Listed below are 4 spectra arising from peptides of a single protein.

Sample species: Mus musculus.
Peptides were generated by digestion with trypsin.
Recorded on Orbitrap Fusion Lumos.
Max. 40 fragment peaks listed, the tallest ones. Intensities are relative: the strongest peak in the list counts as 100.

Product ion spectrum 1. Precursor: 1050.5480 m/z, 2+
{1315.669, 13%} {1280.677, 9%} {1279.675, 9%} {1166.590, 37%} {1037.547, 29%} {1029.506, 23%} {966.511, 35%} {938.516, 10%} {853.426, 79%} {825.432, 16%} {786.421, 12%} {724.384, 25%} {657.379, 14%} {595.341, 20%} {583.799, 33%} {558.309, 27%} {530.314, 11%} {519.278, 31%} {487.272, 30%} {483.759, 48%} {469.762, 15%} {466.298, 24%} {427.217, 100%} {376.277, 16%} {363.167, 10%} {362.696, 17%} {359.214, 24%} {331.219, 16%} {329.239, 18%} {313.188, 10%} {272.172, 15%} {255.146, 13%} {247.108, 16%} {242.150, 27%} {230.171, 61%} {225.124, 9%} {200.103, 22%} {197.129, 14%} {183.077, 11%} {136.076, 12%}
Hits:
1. (+229.16)-VHEEEIAELQAQIQYA (near certain)
Ion assignments: 136.08 = Imm-Y, 230.17 = cleaved tag, 313.19 = internal LQA, 329.24 = b1+, 363.17 = y3-H2O+, 466.30 = b2+, 583.80 = b8++, 595.34 = b3+, 724.38 = b4+, 825.43 = a5+, 853.43 = b5+, 938.52 = a6+, 966.51 = b6+, 1037.55 = b7+, 1166.59 = b8+, 1279.68 = b9+, 1280.68 = b9+ iso1

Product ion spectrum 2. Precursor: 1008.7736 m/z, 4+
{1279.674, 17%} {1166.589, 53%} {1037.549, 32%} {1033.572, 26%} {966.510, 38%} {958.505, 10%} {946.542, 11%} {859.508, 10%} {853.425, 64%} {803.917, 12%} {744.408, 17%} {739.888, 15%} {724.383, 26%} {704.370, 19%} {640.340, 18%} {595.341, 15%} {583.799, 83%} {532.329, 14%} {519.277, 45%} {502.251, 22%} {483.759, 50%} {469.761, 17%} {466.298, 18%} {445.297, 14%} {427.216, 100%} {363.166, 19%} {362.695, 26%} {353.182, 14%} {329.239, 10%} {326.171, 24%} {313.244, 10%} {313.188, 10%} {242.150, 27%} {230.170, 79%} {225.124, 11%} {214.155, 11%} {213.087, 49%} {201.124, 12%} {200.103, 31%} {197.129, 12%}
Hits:
1. (+229.16)-VHEEEIAELQAQIQYAQISVEM(+15.99)DVSSK(+229.16)PDLSA (near certain)
Ion assignments: 200.10 = internal QA, 201.12 = internal IS, 213.09 = internal PD, 214.16 = internal LQ-CO, 230.17 = cleaved tag, 242.15 = internal LQ, 313.19 = internal LQA, 326.17 = internal PDL, 329.24 = b1+, 362.70 = b4++, 363.17 = internal QYA, 427.22 = b5++, 445.30 = internal SK(+229.16), 466.30 = b2+, 483.76 = b6++, 502.25 = y5+, 519.28 = b7++, 532.33 = internal SSK(+229.16), 583.80 = b8++, 595.34 = b3+, 640.34 = b9++, 704.37 = b10++, 724.38 = b4+, 739.89 = b11++, 803.92 = b12++, 853.43 = b5+, 859.51 = y6+, 946.54 = y7+, 966.51 = b6+, 1033.57 = y8+, 1037.55 = b7+, 1166.59 = b8+, 1279.67 = b9+

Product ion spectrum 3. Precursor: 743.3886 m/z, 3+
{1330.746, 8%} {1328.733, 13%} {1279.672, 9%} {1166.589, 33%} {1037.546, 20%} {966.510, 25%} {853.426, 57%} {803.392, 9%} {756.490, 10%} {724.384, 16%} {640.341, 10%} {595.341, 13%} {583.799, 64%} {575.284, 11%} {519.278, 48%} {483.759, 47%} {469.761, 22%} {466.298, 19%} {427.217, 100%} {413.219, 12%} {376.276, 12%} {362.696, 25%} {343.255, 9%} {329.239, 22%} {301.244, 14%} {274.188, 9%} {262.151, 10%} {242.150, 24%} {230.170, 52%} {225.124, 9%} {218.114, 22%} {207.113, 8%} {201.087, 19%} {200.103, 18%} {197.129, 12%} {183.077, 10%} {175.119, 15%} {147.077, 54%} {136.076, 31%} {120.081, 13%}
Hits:
1. (+229.16)-VHEEEIAELQAQIQYAQ (near certain)
Ion assignments: 136.08 = Imm-Y, 147.08 = y1+, 200.10 = y2-H2O+, 201.09 = y2-NH3+, 218.11 = y2+, 230.17 = cleaved tag, 242.15 = internal LQ, 301.24 = a1+, 329.24 = b1+, 362.70 = b4++, 427.22 = b5++, 466.30 = b2+, 483.76 = b6++, 519.28 = b7++, 583.80 = b8++, 595.34 = b3+, 640.34 = b9++, 724.38 = b4+, 853.43 = b5+, 966.51 = b6+, 1037.55 = b7+, 1166.59 = b8+, 1279.67 = b9+

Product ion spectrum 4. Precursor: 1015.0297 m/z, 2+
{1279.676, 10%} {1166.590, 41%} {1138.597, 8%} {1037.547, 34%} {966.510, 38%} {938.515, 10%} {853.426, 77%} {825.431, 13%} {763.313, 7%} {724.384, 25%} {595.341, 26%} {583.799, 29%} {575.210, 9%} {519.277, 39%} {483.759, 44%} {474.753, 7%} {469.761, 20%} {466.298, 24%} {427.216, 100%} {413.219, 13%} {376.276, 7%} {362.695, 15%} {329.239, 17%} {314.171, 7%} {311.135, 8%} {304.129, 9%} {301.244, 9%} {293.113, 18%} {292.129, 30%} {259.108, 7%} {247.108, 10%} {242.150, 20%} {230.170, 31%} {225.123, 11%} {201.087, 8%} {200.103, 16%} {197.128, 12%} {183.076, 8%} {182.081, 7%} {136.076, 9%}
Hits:
1. (+229.16)-VHEEEIAELQAQIQY (near certain)
Ion assignments: 136.08 = Imm-Y, 182.08 = y1+, 183.08 = internal AE-H2O, 200.10 = internal QA, 201.09 = internal AE, 230.17 = cleaved tag, 242.15 = internal LQ, 292.13 = y2-H2O+, 293.11 = y2-NH3+, 301.24 = a1+, 314.17 = internal EIA, 329.24 = b1+, 466.30 = b2+, 519.28 = b7++, 583.80 = b8++, 595.34 = b3+, 724.38 = b4+, 825.43 = a5+, 853.43 = b5+, 938.52 = a6+, 966.51 = b6+, 1037.55 = b7+, 1138.60 = a8+, 1166.59 = b8+, 1279.68 = b9+

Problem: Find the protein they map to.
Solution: Neurofilament light polypeptide (Nefl, P08551).

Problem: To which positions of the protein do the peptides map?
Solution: VHEEEIAELQAQIQY (226-240), VHEEEIAELQAQIQYA (226-241), VHEEEIAELQAQIQYAQ (226-242), VHEEEIAELQAQIQYAQISVEMDVSSKPDLSA (226-257).

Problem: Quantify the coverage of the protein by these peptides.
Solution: Of 543 residues, they cover 32 (6%).